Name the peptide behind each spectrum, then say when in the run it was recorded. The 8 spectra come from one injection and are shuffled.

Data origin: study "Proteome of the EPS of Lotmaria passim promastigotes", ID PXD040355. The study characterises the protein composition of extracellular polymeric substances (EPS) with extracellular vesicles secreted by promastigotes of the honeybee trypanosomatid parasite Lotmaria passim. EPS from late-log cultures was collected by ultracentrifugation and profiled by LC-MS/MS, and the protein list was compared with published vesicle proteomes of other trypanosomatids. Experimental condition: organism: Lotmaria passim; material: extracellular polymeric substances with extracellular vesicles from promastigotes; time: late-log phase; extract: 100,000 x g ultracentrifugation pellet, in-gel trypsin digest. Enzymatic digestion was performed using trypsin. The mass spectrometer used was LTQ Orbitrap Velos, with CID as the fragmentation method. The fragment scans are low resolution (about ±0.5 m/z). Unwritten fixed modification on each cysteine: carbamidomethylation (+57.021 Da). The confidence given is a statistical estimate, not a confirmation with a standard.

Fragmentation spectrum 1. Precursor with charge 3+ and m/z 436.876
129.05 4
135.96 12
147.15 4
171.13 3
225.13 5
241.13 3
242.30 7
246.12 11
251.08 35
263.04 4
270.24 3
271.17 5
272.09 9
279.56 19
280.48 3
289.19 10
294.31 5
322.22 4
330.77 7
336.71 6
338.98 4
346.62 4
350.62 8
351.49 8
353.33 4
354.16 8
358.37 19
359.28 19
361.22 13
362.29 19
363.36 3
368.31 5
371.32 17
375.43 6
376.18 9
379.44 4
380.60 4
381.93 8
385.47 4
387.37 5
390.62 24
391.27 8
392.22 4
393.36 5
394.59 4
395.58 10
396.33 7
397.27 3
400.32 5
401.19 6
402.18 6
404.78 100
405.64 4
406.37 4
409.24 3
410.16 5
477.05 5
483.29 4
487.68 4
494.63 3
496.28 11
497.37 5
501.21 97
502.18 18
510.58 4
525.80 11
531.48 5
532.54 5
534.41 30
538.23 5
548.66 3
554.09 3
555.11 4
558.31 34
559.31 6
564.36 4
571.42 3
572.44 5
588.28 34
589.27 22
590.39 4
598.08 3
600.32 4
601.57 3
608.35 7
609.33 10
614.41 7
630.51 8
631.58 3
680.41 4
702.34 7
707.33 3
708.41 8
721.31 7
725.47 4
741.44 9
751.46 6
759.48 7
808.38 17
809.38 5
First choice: KIWCYGPDNR
Estimated probability: 99%
Interpreted peaks: 404.78: b6(2+); 501.21: y4; 251.08: y4(2+); 588.28: b4; 558.31: y5; 534.41: y8(2+); 279.56: y5(2+); 502.18: y4 M+1; 808.38: b6; 361.22: y6(2+); 135.96: immonium Y; 289.19: y2; 376.18: b5(2+); 272.09: y2-17; 721.31: y6; 751.46: b5; 559.31: y5 M+1; 400.32: a3; 809.38: b6 M+1
Eluted at 42.8 min

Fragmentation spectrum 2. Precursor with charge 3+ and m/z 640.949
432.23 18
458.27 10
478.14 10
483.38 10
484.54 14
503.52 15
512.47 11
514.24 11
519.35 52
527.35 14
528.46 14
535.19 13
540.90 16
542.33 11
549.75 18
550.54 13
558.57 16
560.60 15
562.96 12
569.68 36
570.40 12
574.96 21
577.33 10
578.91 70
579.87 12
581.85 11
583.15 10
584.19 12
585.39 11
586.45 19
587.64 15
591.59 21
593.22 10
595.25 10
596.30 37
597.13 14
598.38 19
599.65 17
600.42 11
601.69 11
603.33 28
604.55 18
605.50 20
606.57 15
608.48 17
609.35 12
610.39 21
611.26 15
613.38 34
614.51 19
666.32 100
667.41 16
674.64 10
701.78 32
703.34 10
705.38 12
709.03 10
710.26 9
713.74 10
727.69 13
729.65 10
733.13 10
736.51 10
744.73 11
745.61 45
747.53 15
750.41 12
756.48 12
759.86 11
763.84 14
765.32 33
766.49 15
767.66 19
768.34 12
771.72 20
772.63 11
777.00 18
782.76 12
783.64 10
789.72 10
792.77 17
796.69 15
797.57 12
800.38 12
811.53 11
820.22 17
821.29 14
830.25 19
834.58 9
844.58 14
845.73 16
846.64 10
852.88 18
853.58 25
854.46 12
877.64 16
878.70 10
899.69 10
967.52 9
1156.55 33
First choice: [Acetyl]-AGTGSGHDQSTDVFSAEGR
Estimated probability: 98%
Interpreted peaks: 666.32: y6; 578.91: b12(2+); 519.35: y5; 745.61: b15(2+); 1156.55: b12; 765.32: y7; 701.78: b14(2+); 610.39: b7; 432.23: y4; 667.41: y6 M+1; 766.49: y7 M+1
Eluted at 54.4 min

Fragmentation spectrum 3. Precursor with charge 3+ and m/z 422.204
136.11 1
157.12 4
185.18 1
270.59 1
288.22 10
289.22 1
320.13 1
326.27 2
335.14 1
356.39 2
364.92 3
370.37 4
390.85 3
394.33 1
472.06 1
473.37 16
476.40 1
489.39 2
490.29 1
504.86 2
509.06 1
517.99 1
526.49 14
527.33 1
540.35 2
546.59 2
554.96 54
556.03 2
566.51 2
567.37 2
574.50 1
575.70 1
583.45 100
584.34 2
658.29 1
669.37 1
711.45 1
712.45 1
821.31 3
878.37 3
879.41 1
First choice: VGYFEEHDLR
Estimated probability: 99%
Interpreted peaks: 583.45: y9(2+); 554.96: y8(2+); 473.37: y7(2+); 288.22: y2; 370.37: y8(3+); 390.85: y6-18(2+); 489.39: b8(2+); 326.27: y5-18(2+)
Eluted at 49.2 min

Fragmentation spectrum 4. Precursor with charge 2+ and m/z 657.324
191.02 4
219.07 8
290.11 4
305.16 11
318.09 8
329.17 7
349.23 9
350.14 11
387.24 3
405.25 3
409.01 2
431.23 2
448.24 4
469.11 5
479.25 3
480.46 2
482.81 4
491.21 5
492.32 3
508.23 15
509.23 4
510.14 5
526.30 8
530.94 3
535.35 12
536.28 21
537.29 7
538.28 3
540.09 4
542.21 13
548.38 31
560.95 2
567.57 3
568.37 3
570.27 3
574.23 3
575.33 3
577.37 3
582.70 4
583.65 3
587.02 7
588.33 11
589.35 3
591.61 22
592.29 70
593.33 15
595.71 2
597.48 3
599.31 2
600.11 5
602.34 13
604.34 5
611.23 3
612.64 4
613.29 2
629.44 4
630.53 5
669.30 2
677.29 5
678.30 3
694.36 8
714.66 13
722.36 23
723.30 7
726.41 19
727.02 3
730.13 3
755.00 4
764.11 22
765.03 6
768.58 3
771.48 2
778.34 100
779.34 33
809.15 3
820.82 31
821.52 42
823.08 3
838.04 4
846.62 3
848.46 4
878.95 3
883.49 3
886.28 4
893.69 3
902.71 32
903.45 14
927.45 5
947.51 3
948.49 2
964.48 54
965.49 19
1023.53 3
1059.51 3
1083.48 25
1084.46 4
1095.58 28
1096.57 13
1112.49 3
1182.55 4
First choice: FAMWWGSVTTK
Estimated probability: 99%
Interpreted peaks: 778.34: y7; 592.29: y6; 964.48: y8; 548.38: y9(2+); 1095.58: y9; 722.36: b5; 536.28: b4; 965.49: b8; 508.23: a4; 593.33: y6 M+1; 1096.57: y9 M+1; 535.35: y5; 350.14: b3; 349.23: y3; 219.07: b2; 694.36: a5; 723.30: b5 M+1; 537.29: b4 M+1; 448.24: y4; 848.46: b7-18
Eluted at 96.6 min

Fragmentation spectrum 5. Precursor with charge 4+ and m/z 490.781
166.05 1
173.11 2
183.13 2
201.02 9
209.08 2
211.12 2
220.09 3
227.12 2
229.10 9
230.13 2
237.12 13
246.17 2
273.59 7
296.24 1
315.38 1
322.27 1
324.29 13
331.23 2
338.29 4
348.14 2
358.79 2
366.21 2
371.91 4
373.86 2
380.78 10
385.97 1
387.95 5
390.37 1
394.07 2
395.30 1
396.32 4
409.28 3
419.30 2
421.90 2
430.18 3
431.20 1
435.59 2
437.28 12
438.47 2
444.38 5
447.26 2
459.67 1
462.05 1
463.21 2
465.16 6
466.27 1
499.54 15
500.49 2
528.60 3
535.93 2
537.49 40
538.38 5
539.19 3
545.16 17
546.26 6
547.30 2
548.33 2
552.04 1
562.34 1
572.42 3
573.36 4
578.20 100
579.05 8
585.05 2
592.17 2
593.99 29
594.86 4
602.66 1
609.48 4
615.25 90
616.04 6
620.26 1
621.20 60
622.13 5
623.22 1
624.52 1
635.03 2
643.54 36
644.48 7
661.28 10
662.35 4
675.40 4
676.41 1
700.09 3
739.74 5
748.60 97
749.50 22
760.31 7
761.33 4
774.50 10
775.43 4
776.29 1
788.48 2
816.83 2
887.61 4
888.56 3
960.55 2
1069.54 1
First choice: VEVHPLVLLSLVDHYAR
Estimated probability: 99%
Interpreted peaks: 578.20: y15(3+); 748.60: y13(2+); 621.20: y16(3+); 537.49: y9(2+); 643.54: y11(2+); 593.99: y10(2+); 545.16: y14(3+); 499.54: y13(3+); 437.28: y7(2+) or a4; 774.50: b7; 661.28: y5; 380.78: y6(2+); 229.10: b2; 201.02: a2; 273.59: y4(2+); 760.31: y6; 465.16: b4; 444.38: b8(2+); 338.29: b6(2+); 887.61: b8; 675.40: b6; 761.33: y6 M+1; 775.43: b7 M+1; 662.35: y5 M+1; 700.09: y12(2+); 409.28: y3; 888.56: b8 M+1; 211.12: b2-18; 447.26: b4-18; 466.27: b4 M+1; 676.41: b6 M+1
Eluted at 104.8 min

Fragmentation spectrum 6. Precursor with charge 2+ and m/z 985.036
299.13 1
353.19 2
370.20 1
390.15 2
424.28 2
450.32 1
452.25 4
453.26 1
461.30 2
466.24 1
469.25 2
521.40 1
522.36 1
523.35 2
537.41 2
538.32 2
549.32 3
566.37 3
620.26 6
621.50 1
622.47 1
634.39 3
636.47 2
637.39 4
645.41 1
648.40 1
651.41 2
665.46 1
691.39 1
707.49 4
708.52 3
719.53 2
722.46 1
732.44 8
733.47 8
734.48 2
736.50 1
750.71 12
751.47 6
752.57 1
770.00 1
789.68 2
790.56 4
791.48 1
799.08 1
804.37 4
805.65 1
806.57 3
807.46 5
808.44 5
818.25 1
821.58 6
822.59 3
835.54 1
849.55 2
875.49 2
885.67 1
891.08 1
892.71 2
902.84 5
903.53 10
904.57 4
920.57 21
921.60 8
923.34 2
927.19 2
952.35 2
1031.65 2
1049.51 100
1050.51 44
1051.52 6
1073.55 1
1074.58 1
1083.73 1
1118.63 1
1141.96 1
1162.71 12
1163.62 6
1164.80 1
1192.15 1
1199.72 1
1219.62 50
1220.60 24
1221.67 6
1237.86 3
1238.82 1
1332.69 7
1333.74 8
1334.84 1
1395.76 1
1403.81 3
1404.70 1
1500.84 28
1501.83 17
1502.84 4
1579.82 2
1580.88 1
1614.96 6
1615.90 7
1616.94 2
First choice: ALAVNPALGLPGYSALAGGEK
Estimated probability: 99%
Interpreted peaks: 1049.51: y11; 1219.62: y13; 1050.51: y11 M+1; 1500.84: y16; 1220.60: y13 M+1; 920.57: b10; 1501.83: y16 M+1; 750.71: y16(2+) or b8; 1162.71: y12; 903.53: b10-17; 732.44: y8 or b8-18; 921.60: b10 M+1; 1333.74: y14 M+1; 1332.69: y14; 1615.90: y17 M+1; 1614.96: y17; 620.26: b7-17; 1163.62: y12 M+1; 807.46: b9; 637.39: b7; 790.56: b9-17; 904.57: b10-17 M+1; 452.25: b5-17; 549.32: b6-17; 1237.86: b13; 1403.81: y15; 566.37: b6; 952.35: y10; 461.30: y5; 1238.82: b13 M+1; 1404.70: y15 M+1; 453.26: b5-17 M+1; 791.48: b9-17 M+1
Eluted at 98.6 min

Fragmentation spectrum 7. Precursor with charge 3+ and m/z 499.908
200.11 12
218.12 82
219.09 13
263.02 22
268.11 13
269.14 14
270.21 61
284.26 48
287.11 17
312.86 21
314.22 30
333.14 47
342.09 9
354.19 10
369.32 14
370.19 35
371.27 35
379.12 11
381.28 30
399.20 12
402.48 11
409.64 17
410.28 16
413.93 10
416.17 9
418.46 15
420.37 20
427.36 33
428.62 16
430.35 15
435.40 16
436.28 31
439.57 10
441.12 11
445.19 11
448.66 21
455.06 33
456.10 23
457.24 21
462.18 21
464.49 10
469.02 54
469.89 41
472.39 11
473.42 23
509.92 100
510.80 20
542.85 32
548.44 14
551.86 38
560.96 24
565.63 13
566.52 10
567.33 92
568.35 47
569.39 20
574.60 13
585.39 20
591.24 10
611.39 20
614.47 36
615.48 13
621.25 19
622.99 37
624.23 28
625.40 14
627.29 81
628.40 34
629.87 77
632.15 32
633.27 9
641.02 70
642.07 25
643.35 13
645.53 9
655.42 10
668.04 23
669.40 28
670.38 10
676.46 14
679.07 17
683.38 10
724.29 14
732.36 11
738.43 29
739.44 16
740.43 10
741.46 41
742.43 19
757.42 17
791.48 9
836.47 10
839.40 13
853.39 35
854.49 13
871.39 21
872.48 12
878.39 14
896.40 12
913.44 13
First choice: ERLWGDNFFDAK
Estimated probability: 99%
Interpreted peaks: 509.92: b8(2+); 218.12: y2; 627.29: y5; 641.02: b10(2+); 333.14: y3; 741.46: y6; 628.40: y5 M+1; 436.28: b7(2+); 871.39: b7; 585.39: b4; 742.43: y6 M+1; 757.42: b6; 913.44: y8; 872.48: b7 M+1; 399.20: b3; 200.11: b3(2+) or y2-18; 379.12: b6(2+)
Eluted at 81.6 min

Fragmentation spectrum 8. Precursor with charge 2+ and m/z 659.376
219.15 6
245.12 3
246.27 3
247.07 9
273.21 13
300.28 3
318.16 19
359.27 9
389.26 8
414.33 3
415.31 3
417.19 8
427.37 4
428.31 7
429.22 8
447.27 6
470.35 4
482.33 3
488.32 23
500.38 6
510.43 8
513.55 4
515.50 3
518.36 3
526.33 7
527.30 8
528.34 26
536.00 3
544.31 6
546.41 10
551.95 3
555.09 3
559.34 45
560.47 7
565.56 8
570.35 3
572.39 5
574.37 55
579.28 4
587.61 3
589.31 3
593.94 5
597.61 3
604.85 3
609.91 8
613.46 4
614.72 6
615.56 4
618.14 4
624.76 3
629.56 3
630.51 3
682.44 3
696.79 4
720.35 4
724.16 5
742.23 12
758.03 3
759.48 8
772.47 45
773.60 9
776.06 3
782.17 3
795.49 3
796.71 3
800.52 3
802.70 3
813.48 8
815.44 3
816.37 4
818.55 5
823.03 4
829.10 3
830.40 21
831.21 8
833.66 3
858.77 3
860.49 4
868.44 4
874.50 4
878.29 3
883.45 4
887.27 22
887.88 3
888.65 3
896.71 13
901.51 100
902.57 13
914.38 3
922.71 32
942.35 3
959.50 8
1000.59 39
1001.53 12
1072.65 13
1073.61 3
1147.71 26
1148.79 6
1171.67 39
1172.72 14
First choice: VAFVENVAELVK
Estimated probability: 99%
Interpreted peaks: 901.51: y8; 574.37: y10(2+); 772.47: y7; 559.34: y5; 1171.67: b11; 1000.59: y9; 528.34: b5-18; 1147.71: y10; 488.32: y4; 830.40: b8; 318.16: b3; 1172.72: b11 M+1; 1072.65: b10; 902.57: y8 M+1; 1001.53: y9 M+1; 546.41: b5; 773.60: y7 M+1; 359.27: y3; 565.56: y10-18(2+); 759.48: b7; 959.50: b9; 831.21: b8 M+1; 609.91: y11(2+); 417.19: b4; 389.26: a4; 813.48: b8-17; 560.47: y5 M+1; 1148.79: y10 M+1; 470.35: y4-18; 1073.61: b10 M+1; 246.27: y2; 518.36: a5; 300.28: b3-18
Eluted at 93.9 min